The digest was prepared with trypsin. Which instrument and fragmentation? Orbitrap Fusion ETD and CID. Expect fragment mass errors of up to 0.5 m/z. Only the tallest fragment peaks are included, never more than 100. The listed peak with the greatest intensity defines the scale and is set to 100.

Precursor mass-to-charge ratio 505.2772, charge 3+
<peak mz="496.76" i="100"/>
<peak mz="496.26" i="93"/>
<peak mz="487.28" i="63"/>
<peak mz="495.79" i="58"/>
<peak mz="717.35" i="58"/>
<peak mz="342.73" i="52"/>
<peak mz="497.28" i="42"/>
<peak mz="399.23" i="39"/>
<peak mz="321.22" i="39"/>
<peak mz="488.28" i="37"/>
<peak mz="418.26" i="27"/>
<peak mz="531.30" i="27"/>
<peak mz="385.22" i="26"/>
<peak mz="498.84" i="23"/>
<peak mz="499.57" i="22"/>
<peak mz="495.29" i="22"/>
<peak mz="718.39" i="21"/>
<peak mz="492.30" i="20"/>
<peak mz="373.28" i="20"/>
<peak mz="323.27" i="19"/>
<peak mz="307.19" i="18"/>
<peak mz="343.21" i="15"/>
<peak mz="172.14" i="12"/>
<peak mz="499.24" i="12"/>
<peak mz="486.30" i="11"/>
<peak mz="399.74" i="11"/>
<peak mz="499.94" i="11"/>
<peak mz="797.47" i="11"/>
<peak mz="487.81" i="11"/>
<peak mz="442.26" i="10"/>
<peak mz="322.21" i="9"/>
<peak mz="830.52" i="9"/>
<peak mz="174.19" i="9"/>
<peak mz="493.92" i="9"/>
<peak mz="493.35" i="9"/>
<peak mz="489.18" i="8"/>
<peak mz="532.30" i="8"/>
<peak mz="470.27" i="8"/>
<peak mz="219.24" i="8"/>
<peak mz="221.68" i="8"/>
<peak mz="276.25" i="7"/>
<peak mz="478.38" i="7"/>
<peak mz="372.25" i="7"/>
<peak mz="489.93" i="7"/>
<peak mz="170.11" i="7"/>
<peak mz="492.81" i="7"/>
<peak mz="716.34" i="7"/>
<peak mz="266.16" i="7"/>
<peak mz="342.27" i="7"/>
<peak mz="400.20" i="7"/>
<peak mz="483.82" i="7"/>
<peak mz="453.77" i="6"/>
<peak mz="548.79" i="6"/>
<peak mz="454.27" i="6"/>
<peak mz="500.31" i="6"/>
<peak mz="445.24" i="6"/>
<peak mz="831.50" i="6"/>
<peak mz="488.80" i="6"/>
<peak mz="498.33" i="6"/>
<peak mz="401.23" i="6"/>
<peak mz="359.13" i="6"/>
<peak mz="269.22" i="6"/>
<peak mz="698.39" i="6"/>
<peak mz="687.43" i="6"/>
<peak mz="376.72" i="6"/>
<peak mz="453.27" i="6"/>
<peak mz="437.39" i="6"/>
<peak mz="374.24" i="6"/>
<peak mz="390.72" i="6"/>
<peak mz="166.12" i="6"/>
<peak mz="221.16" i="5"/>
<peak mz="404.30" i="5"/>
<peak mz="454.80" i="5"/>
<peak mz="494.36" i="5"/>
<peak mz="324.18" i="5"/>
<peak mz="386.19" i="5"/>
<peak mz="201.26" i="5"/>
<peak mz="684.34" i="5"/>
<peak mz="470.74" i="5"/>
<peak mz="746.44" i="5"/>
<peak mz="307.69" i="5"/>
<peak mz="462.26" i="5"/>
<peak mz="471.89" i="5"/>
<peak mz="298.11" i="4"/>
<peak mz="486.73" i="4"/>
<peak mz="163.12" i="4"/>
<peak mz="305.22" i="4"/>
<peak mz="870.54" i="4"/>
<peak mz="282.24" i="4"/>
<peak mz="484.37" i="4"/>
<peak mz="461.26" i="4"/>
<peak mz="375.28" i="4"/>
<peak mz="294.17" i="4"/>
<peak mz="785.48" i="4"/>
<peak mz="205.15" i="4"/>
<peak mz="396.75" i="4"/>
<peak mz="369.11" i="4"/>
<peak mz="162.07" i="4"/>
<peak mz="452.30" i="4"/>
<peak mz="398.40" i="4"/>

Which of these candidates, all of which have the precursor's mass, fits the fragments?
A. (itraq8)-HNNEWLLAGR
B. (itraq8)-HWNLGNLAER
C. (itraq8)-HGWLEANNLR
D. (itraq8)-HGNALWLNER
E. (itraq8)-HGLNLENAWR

D

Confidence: very strong, 99%
What each peak is:
307.19: b3++
342.73: b4++
399.23: b5++
418.26: y3
442.26: b1
492.30: b6++
499.24: b2
531.30: y4
532.30: y4 iso1
684.34: b4
717.35: y5
718.39: y5 iso1
797.47: b5
830.52: y6
831.50: y6 iso1